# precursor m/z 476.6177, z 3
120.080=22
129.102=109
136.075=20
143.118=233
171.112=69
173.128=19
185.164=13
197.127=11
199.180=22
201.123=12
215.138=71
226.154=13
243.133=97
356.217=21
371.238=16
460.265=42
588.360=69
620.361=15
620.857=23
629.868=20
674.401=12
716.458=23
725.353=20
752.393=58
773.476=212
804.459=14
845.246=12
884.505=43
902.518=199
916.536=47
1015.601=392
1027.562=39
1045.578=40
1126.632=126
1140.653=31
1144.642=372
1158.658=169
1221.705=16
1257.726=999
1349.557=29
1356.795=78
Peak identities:
1257.726,y10+
1015.601,y8+
1144.642,y9+
143.118,a2+
773.476,y6+
902.518,y7+
1126.632,y9-H2O+
243.133,internal LE
1356.795,y11+
215.138,internal LE-CO
171.112,b2+
588.360,y4+
884.505,y7-H2O+
460.265,y3+
716.458,y5+
620.857,y10-NH3++
356.217,internal LEL
620.361,y10-H2O++
Candidate: AVLELEGKKWRV
Probability: 0.99
Alternatives: none in contention
PTMs: none; Error: +1.1 ppm; Explained intensity: 80%; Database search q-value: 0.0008; Source protein: Adenylyl cyclase-associated protein 1 (CAP1, Q01518)

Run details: Digestion: none; peptides measured without protease treatment. Instrument for these spectra: Orbitrap Fusion Lumos.